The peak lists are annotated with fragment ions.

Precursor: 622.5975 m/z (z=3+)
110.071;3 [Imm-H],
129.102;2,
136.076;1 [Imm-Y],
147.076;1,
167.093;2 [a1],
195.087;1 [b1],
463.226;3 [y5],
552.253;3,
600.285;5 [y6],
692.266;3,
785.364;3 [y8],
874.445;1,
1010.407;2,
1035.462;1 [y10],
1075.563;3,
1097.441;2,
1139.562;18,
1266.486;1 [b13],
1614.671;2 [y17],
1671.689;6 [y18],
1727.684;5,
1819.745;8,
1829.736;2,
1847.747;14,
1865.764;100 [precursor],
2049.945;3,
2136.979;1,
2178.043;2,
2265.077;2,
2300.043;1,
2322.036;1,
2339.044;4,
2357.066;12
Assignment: [Carbamidomethyl]-HGSSSGSSSSYGQHGSGSR
Confidence: 20%
Next best: H[Carbamidomethyl]GSSSGSSSSYGQHGSGSR - 15%
Neutral mass: 1864.771 Da

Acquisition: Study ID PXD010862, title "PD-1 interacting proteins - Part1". Taxon: Mus musculus. Recorded for this sample: material: CD4+ effector T cells; extract: Strep-Tactin affinity purification of PD-1 complexes. Digestion protease: trypsin. Note that the instrument was Orbitrap Fusion Lumos. The software merged each recognised isotope cluster into one peak at charge 1.